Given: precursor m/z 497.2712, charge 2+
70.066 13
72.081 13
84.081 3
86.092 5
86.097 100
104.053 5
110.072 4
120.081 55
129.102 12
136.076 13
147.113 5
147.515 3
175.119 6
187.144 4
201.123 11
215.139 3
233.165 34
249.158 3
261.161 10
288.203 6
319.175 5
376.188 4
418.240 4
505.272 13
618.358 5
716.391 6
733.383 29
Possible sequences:
#1 FLDLSVGSR (confidence 99%)
Modified residues: none
Calculated mass: 992.5291 Da
Error: -1.3 ppm
Backbone bonds with an ion: 6 of 8
From protein: Synthase of ATP synthase (THAPSDRAFT_29359, B8C8L2)
Residues: 192-200
Precursor neutral mass: 992.528 Da
Order not shown by the fragments: F1-L2, G7-S8
Fragment annotation:
m/z 86.097: immonium L/I
m/z 120.081: immonium F
m/z 233.165: a2
m/z 733.383: y7
m/z 72.081: immonium V
m/z 505.272: y5
m/z 201.123: int. LS
m/z 261.161: b2
m/z 175.119: y1
m/z 618.358: y6
m/z 319.175: y3
m/z 376.188: b3
m/z 418.240: y4

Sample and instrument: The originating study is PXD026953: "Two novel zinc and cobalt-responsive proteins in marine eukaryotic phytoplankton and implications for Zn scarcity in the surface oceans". Conditions of this sample: organism: Thalassiosira pseudonana; strain: CCMP1335; material: whole cells; treatment: zinc added (no cobalt); time: log phase; medium: EDTA-buffered trace metal seawater medium. Peptides were produced with trypsin as the protease. MS/MS acquired on Q Exactive.